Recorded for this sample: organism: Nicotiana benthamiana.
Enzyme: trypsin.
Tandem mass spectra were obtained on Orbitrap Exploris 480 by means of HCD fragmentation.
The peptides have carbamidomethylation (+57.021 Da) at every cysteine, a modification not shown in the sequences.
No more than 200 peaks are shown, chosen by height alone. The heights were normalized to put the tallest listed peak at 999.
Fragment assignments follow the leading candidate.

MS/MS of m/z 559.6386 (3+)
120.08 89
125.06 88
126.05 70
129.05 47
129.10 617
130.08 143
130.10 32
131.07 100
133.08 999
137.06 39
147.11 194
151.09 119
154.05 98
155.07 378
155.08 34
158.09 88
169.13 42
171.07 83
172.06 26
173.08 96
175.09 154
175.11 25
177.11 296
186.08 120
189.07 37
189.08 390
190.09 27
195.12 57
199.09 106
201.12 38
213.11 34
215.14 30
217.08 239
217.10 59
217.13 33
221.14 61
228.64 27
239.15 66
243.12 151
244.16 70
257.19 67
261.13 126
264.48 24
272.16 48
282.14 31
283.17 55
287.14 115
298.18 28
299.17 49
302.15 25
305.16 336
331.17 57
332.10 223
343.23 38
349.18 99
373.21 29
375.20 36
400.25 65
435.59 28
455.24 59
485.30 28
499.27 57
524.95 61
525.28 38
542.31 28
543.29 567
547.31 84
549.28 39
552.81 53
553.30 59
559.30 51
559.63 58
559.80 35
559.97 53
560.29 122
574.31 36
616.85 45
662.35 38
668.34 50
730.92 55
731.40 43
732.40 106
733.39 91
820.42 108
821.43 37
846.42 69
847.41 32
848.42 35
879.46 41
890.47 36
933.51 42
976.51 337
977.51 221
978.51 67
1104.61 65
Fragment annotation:
- y1, 147.11
- y3, 343.23
- y4, 400.25
- y5, 547.31
- y7, 732.40
- y8, 879.46
- y9, 976.51
- y10, 1104.61
- y10^2, 552.81
- y11^2, 616.85
- y13^2, 730.92
- b2, 217.08
- b3, 332.10
- b5^2, 287.14
- y1-H2O, 129.10
- y1-NH3, 130.08
- a2, 189.08
- int(PFG), 302.15
- int(DLKK), 485.30
- immonium F, 120.08
- y1-H2O 13C, 130.10
- a2 13C, 190.09
- y10^2 13C, 553.30
- y9 13C, 977.51
- y9 13C2, 978.51
Candidates: {"SEDLKKPFGQFGPVK": 0.99}
PTMs: none; Elemental formula: C78H121N19O22; Error: +0.4 ppm; Matched intensity: 34%; Cleavages seen: 11 of 14; Precursor neutral mass: 1675.894 Da; Residues whose order the peaks leave open: S1-E2, G9-Q10, P13-V14